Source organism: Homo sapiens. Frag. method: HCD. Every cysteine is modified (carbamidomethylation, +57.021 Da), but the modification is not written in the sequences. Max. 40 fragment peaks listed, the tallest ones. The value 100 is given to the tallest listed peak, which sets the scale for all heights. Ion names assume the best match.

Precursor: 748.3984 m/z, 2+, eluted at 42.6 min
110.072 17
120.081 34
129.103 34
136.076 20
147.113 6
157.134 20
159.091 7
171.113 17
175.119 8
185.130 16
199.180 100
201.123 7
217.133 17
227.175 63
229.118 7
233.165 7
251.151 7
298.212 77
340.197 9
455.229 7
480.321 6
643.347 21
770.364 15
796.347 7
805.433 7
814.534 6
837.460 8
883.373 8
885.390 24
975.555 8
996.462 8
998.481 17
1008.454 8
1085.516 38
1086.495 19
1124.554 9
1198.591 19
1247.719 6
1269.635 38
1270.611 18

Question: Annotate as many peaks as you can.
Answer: 340.197 [y3], 455.229 [y4], 770.364 [y7], 885.390 [y8], 998.481 [y9], 1085.516 [y10], 1198.591 [y11], 1269.635 [y12], 227.175 [b2], 298.212 [b3], 185.130 [y2-H2O], 480.321 [b5-H2O], 199.180 [a2], 201.123 [int(LS)], 229.118 [int(ID)], 251.151 [int(HL)], 110.072 [imm(H)]

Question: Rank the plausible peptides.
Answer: LIALSIDSVEDHLA (0.90)

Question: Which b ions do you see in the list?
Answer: b2 and b3.

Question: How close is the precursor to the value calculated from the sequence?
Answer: Calculated m/z 748.4038 implies an error of -7.2 ppm.

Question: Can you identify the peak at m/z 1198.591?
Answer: The peak at m/z 1198.591 comes from y11, that is, the last 11 residues (LSIDSVEDHLA), charge 1+.

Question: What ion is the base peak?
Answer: The peak at m/z 199.180 is a2: the first 2 residues (LI), charge 1+, minus CO.